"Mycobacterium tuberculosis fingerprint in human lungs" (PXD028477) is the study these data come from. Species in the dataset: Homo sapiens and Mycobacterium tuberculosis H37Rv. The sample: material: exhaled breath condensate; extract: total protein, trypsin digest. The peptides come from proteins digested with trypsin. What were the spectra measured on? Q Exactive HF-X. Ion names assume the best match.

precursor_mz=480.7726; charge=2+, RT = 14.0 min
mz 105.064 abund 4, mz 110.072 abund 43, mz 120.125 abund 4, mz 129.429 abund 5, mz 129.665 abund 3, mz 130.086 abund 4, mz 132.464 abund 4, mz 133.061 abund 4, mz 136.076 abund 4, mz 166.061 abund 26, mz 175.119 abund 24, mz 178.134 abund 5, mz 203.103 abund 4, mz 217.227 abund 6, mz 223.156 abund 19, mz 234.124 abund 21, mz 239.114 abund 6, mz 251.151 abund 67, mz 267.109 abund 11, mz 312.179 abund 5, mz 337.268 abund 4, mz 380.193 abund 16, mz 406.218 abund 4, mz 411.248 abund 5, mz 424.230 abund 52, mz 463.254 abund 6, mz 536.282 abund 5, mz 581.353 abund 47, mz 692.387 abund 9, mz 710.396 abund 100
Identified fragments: 175.119 y1 +R | 312.179 y2 +H | 411.248 y3 +V | 581.353 y5 +VA | 710.396 y6 +E | 424.230 y7++ +H | 251.151 b2 +LH | 380.193 b3 +E | 692.387 y6-H2O | 223.156 a2 | 239.114 int. HE-CO | 267.109 int. HE | 110.072 Imm-H
Possible identities: {"LHEVAVHR": 0.99}
PTMs: none | Calculated monoisotopic mass: 959.5301 Da | Mass error: +0.6 ppm | Share of listed intensity explained: 78% | Backbone bonds with an ion: 6 of 7 | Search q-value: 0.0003 | Order not shown by the fragments: V4-A5